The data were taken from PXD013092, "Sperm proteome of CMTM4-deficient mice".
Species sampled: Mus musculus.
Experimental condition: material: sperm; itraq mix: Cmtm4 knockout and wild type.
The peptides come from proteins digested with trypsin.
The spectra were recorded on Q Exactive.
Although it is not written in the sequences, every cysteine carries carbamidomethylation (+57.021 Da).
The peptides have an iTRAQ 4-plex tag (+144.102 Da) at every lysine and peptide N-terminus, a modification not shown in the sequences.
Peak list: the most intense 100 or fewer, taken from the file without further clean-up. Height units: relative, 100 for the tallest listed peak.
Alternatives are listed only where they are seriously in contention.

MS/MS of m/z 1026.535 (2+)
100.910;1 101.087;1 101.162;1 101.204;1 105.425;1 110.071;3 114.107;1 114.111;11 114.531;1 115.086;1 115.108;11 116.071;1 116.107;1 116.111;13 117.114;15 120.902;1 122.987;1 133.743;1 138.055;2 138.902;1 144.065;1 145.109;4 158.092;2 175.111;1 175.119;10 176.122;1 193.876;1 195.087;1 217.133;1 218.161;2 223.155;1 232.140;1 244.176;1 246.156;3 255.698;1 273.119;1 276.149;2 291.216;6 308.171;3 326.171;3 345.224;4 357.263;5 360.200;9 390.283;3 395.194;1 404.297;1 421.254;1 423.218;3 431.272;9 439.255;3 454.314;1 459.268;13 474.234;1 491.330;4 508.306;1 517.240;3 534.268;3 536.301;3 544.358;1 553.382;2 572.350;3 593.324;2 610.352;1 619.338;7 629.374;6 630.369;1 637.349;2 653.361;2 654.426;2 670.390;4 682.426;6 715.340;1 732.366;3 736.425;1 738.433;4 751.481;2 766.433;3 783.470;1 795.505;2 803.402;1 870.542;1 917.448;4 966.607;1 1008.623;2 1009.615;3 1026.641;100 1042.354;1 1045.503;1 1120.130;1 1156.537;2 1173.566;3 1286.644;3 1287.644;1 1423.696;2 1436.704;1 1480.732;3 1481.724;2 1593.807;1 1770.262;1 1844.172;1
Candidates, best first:
- TNVLGHLQQGGAPTPFDR, 99%
Molecular formula: C87[13C]3H142N27[15N]O27 | Monoisotopic mass: 2051.0670 Da | Protein: ATP-dependent 6-phosphofructokinase, liver type (Pfkl, P12382) | Residues: 655-672 | Protein's organism: Mus musculus
Fragment assignments:
* 110.071 = immonium H
* 114.107 = reporter ion
* 114.111 = reporter ion
* 115.108 = reporter ion
* 116.107 = reporter ion
* 116.111 = reporter ion
* 117.114 = reporter ion
* 145.109 = tag ion
* 158.092 = y1-NH3
* 175.119 = y1
* 176.122 = y1 isotope
* 195.087 = internal GH
* 218.161 = a1
* 246.156 = b1
* 273.119 = y2-NH3
* 308.171 = internal LGH
* 360.200 = b2
* 421.254 = internal LGHL
* 431.272 = a3
* 459.268 = b3
* 517.240 = y4-NH3
* 534.268 = y4
* 544.358 = a4
* 572.350 = b4
* 629.374 = b5
* 715.340 = y6-NH3
* 732.366 = y6
* 738.433 = a6
* 766.433 = b6
* 803.402 = y7
* 917.448 = y9
* 1045.503 = y10
* 1156.537 = y11-NH3
* 1173.566 = y11
* 1286.644 = y12
* 1287.644 = y12 isotope
* 1423.696 = y13
* 1480.732 = y14
* 1481.724 = y14 isotope
* 1593.807 = y15